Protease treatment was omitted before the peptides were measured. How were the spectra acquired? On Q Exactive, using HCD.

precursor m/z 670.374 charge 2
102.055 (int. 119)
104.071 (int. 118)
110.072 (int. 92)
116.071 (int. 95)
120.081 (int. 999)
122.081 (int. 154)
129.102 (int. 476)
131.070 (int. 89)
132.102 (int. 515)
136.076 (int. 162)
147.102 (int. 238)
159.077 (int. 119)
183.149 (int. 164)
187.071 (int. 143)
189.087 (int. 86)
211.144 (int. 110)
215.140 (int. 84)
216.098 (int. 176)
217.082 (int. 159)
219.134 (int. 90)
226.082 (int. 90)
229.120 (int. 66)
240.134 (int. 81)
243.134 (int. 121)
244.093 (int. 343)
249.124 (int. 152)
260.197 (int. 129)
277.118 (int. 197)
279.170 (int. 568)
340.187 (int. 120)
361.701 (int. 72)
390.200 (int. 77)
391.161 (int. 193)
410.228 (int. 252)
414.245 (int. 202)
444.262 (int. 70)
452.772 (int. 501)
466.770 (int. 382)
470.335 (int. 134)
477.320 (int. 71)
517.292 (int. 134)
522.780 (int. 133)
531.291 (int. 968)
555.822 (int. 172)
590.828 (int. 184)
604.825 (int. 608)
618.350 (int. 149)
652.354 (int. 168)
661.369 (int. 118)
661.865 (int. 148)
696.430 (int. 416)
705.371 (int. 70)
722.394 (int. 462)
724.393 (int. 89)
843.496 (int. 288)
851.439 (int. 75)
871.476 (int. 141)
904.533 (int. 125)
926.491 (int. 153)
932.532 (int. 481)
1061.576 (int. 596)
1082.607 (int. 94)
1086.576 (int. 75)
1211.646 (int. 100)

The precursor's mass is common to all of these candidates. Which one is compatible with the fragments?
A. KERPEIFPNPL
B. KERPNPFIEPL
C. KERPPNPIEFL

The peptide is KERPPNPIEFL (C).

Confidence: very high
Peak labels: y1 132.102; y2 279.170; y5 618.350; y8 926.491; y9 1082.607; y10 1211.646; b3 414.245; b6 722.394; b6 2+ 361.701; b7 2+ 410.228; b8 932.532; b8 2+ 466.770; b9 1061.576; b9 2+ 531.291; b10 2+ 604.825; y3-H2O 390.200; b2-H2O 240.134; b6-NH3 705.371; b9-NH3 2+ 522.780; a8 904.533; precursor-H2O 2+ 661.369; precursor-NH3 2+ 661.865; internal-PI-CO 183.149; internal-PI 211.144; internal-IE-CO 215.140; internal-IE 243.134; internal-EF-CO 249.124; internal-EF 277.118; internal-PIE 340.187; imm. E 102.055; imm. F 120.081